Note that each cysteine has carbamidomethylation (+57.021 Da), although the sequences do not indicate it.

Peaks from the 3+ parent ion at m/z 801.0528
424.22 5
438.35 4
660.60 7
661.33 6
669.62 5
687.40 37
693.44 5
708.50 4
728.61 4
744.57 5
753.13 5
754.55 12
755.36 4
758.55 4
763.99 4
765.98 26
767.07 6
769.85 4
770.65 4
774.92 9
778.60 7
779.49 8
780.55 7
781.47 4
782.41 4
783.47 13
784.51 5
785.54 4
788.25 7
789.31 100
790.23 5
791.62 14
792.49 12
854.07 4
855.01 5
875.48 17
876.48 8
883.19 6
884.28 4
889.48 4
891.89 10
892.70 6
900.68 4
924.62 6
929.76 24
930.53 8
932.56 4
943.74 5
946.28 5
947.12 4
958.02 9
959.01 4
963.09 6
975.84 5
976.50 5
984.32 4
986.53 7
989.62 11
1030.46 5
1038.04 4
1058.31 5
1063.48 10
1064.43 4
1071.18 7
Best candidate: IGCASGFWGDTSVSTPQLIYGGK
Estimated probability: 90%
Close rivals: none
PTMs: only the fixed ones | Chemical formula: C107H161N27O34S | Calculated mass: 2400.1420 Da | Intensity explained: 10% | Bonds covered: 5 of 22 | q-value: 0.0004
Assigned peaks: y8 = 875.48 | b19 2+ = 989.62 | y10 = 1063.48 | b7 = 693.44 | y9 = 976.50 | y4 = 424.22 | y10 13C = 1064.43

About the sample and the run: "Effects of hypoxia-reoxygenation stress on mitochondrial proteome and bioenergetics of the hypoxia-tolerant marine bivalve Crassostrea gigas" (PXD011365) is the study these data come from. Sampled organism(s): Magallana gigas. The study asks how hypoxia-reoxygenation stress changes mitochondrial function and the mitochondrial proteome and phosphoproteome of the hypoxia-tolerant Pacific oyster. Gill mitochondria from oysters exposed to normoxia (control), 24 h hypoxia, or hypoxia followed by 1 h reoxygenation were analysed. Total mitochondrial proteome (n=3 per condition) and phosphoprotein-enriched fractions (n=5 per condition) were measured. Sample details: material: gill mitochondria; extract: phosphoprotein-enriched mitochondrial proteins. The proteins had been digested by trypsin. Fragment tolerance: 0.5 m/z.